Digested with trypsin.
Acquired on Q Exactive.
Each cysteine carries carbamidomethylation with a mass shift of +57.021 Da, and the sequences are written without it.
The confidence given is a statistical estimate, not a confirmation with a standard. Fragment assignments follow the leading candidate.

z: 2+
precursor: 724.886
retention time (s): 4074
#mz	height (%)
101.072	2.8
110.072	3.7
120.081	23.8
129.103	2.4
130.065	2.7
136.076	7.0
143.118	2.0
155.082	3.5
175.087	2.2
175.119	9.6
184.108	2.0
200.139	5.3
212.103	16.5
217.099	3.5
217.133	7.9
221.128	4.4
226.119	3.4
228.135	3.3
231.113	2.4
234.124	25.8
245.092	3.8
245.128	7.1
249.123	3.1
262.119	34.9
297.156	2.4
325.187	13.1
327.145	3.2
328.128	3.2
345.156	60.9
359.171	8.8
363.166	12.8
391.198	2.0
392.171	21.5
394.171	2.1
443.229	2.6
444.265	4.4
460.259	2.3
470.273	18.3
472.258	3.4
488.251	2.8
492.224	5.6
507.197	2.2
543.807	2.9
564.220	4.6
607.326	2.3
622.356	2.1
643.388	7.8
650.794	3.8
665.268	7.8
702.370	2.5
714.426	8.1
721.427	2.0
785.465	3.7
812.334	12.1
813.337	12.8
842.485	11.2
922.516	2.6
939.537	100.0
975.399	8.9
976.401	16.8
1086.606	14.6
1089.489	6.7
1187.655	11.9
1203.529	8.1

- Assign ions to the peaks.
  {"y1": 175.119, "y6": 643.388, "y7": 714.426, "y8": 785.465, "y9": 842.485, "y10": 939.537, "y10(2+)": 470.273, "y11": 1086.606, "y11(2+)": 543.807, "y12": 1187.655, "b2": 262.119, "b3": 363.166, "y10-NH3": 922.516, "b2-NH3": 245.092, "b3-H2O": 345.156, "b4-H2O": 492.224, "a2": 234.124, "PG internal": 155.082, "QV-CO internal": 200.139, "FT-CO internal": 221.128, "PGA internal": 226.119, "QV internal": 228.135, "FT-H2O internal": 231.113, "FT internal": 249.123, "PGAA internal": 297.156, "Imm-Q": 101.072, "Imm-F": 120.081}

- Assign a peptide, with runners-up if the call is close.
  NFTFPGAAGAQVIR (99%)
Further peaks fit a co-eluting peptide: FPNLYFTGDGCR (2+, m/z 723.83): b2 245.128, b3 359.171, y3 392.171, b4 472.258, y4 507.197, y5 564.220, y6 665.268, y7 812.334, y8 975.399